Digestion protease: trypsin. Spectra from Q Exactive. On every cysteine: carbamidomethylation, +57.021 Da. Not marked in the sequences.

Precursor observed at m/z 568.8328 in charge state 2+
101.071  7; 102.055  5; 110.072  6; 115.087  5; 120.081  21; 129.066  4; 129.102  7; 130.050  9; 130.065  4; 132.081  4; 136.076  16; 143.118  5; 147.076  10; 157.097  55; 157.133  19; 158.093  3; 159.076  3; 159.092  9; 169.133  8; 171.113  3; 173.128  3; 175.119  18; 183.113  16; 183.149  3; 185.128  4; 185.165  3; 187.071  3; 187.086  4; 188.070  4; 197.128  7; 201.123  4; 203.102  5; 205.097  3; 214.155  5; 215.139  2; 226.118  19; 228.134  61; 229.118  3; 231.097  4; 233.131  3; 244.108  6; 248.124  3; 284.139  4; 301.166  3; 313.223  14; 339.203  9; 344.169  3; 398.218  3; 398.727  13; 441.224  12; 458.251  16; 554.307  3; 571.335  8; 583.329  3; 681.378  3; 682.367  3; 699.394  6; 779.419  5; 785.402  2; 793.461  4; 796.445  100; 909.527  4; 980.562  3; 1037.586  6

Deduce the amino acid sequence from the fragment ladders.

Precursor m/z 568.8328 at 2+ works out to 1135.651 Da neutral mass.

y series | from C-terminus | start H2O + H+ (19.018):
y1 175.119: +156.101 = R
y3 458.251: +283.132 = perhaps P + W (order unknown)
y4 571.335: +113.084 = L/I
y5 699.394: +128.059 = Q
y6 796.445: +97.051 = P
y7 909.527: +113.082 = L/I
y8 980.562: +71.035 = A
y9 1037.586: +57.024 = G
Final y -> MH+: 99.07 = V

The b-ion series, read from the N-terminus, with a start of 1.007 (one proton):
b 157.097: +156.090 = perhaps R, or G + V (order unknown)
b 228.134: +71.037 = A

Result: VGALPQL[283.132]R, incomplete where a mass is shown. L = Leu or Ile.

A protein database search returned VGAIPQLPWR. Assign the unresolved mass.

PW weighs 283.132, for the gap of 283.132.
The peptide's calculated mass is 1135.650 Da.

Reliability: very strong
Peak assignments: 175.12 = y(1) | 458.25 = y(3) | 571.34 = y(4) | 699.39 = y(5) | 796.45 = y(6) | 398.73 = y(6)++ | 909.53 = y(7) | 980.56 = y(8) | 1037.59 = y(9) | 157.10 = b(2) | 228.13 = b(3) | 158.09 = y(1)-NH3 | 344.17 = y(2)-NH3 | 441.22 = y(3)-NH3 | 554.31 = y(4)-NH3 | 682.37 = y(5)-NH3 | 779.42 = y(6)-NH3 | 129.10 = a(2) | 129.07 = internal GA | 157.13 = internal AI-CO | 185.13 = internal AI | 226.12 = internal PQ | 284.14 = internal PW | 339.20 = internal IPQ | 101.07 = imm(Q) | 159.09 = imm(W)